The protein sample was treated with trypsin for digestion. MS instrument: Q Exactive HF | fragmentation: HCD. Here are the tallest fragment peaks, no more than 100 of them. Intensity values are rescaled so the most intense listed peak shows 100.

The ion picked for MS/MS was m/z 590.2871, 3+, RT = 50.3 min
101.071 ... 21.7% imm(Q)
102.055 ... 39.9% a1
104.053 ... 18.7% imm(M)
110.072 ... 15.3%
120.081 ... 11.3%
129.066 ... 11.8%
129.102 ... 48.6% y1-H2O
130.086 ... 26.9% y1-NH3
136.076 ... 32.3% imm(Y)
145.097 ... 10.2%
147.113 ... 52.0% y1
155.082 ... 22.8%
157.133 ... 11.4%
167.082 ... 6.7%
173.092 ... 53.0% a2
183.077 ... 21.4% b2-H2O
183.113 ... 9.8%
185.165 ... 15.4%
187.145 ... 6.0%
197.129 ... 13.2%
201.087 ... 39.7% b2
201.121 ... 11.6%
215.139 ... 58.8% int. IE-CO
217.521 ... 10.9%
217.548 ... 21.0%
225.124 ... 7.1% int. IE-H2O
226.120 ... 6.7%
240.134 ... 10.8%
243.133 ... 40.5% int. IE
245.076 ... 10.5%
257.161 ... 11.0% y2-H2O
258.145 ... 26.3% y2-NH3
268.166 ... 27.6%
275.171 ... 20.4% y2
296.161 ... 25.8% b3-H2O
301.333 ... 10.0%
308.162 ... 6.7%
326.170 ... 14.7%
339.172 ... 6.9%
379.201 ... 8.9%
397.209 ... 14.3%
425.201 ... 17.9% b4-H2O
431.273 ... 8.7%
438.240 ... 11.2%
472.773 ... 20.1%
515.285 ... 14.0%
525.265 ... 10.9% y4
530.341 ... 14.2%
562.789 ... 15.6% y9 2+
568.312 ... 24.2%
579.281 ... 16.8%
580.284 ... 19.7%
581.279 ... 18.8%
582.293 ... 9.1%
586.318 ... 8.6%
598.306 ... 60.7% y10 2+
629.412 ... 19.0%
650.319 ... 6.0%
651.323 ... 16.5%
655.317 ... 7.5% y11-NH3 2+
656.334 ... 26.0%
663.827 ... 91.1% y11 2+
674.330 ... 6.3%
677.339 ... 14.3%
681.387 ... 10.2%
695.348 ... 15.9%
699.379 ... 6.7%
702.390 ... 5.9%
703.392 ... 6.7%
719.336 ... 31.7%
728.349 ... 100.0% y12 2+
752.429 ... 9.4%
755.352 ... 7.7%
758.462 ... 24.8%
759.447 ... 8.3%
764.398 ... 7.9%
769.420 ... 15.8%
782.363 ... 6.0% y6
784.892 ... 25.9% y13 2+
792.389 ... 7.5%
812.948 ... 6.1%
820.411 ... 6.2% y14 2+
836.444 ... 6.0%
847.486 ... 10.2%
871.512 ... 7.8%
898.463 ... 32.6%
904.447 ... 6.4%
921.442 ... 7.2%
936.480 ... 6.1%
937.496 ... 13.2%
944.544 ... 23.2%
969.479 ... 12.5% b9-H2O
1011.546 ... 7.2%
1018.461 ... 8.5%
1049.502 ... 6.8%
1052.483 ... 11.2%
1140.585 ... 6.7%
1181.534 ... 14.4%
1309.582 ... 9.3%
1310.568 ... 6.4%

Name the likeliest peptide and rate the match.
EAIEMASRVEQSYQK
Estimated confidence: confident
Probable second peptide in the scan: IRQEEIEIEVVQRK/3 at m/z 590.33, with y3 431.273, y4 530.341, y5 629.412, b5 656.334, b6 769.420, b7 898.463, b8 1011.546, b9 1140.585